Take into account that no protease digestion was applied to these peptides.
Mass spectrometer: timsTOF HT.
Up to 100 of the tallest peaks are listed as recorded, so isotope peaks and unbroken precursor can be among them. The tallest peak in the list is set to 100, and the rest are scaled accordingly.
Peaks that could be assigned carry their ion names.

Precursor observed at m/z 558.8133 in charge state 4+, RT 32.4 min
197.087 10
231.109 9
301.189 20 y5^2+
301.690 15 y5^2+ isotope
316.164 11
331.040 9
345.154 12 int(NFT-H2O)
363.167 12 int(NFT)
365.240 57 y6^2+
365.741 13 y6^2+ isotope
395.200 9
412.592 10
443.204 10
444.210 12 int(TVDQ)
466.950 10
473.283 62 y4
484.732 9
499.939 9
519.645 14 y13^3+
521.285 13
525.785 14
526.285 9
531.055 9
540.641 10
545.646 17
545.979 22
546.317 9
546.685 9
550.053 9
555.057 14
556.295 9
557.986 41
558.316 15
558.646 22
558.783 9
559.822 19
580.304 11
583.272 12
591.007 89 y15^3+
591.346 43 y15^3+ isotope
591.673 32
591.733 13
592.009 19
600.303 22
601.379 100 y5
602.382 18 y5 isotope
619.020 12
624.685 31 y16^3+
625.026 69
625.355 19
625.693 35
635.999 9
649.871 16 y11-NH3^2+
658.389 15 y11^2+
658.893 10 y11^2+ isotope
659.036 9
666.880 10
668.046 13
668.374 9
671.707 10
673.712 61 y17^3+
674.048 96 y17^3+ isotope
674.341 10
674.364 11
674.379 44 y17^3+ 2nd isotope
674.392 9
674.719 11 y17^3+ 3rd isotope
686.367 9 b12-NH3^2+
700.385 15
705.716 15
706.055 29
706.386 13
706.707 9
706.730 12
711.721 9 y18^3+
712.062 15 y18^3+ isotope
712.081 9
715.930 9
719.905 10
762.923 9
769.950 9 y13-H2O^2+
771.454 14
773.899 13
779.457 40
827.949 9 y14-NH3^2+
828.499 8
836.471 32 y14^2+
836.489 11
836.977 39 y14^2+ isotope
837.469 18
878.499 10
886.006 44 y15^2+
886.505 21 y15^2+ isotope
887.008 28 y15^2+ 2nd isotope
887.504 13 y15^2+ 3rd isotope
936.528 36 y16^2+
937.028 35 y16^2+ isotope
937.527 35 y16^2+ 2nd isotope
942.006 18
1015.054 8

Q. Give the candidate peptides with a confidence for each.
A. {"VNFTVDQIRAIMDKKANIR": "99%"}

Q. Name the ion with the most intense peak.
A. The peak at m/z 601.379 belongs to y5, i.e. the last 5 residues (KANIR), charge 1+.

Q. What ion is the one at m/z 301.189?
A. At m/z 301.189 the ion is y5^2+, which denotes the last 5 residues (KANIR), charge 2+.

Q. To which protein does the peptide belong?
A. Elongation factor 2 (Eef2, P58252), residues 2 to 20.

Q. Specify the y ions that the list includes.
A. y4, y5, y6, y11, y13, y14, y15, y16, y17 and y18.